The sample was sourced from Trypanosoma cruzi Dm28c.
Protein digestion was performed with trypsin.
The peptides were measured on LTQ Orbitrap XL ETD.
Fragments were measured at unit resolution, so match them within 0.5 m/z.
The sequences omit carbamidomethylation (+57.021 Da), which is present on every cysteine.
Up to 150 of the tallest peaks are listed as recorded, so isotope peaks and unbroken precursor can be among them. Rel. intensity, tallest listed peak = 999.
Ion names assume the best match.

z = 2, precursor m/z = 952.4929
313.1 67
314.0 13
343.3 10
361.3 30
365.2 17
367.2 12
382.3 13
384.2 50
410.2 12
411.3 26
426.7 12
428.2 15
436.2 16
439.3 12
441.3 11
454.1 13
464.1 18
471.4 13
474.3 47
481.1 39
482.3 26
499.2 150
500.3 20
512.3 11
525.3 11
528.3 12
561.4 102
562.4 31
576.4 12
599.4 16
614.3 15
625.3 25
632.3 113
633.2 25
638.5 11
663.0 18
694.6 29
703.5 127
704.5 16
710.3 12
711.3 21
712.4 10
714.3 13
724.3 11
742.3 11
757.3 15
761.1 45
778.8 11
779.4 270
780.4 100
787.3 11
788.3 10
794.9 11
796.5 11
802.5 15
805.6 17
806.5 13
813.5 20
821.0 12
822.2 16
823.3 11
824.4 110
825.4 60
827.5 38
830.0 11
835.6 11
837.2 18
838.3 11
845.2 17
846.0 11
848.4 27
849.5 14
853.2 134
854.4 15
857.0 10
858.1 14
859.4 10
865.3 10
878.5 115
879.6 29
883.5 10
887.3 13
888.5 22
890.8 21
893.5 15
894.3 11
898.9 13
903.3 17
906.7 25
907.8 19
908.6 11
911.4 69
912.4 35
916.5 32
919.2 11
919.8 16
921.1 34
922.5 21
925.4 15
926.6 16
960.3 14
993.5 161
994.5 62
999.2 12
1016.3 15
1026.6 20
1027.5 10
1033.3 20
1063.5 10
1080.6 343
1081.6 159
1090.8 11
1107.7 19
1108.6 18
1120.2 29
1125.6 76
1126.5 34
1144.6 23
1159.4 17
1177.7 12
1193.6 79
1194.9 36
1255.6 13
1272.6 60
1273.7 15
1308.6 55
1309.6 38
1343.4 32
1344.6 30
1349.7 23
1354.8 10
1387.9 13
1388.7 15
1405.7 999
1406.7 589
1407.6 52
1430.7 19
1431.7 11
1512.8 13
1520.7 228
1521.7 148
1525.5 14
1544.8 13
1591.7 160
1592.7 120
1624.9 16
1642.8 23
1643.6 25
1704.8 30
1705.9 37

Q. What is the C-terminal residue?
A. It is arginine (R).

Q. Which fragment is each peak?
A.
ion	m/z
y3 +VSR	361.3
y4 +L	474.3
y5 +S	561.4
y6 +A	632.3
y7 +F	779.4
y8 +V	878.5
y9 +D	993.5
y10 +S	1080.6
y11 +L	1193.6
y12 +D	1308.6
y13 +P	1405.7
y13 2+	703.5
y14 +D	1520.7
y14 2+	761.1
y15 +A	1591.7
y16 +L	1704.8
y16 2+	853.2
b3 +AQL	313.1
b4 +A	384.2
b5 +D	499.2
b7 +PD	711.3
b8 +L	824.4
b9 +S	911.4
b11 +DV	1125.6
b12 +F	1272.6
b16	1642.8
b5 isotope	500.3
y5 isotope	562.4
y6 isotope	633.2
b7 isotope	712.4
y7 isotope	780.4
b8 isotope	825.4
y8 isotope	879.6
b9 isotope	912.4
y9 isotope	994.5
y10 isotope	1081.6
b11 isotope	1126.5
b12 isotope	1273.7
y12 isotope	1309.6
y13 isotope	1406.7
y14 isotope	1521.7
y15 isotope	1592.7
b16 isotope	1643.6
y16 isotope	1705.9

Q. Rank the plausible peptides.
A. AQLADPDLSDVFASLVSR
Confidence: confident, 99%

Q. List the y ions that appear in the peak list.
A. y3, y4, y5, y6, y7, y8, y9, y10, y11, y12, y13, y14, y15 and y16.

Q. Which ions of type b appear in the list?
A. b3, b4, b5, b7, b8, b9, b11, b12 and b16.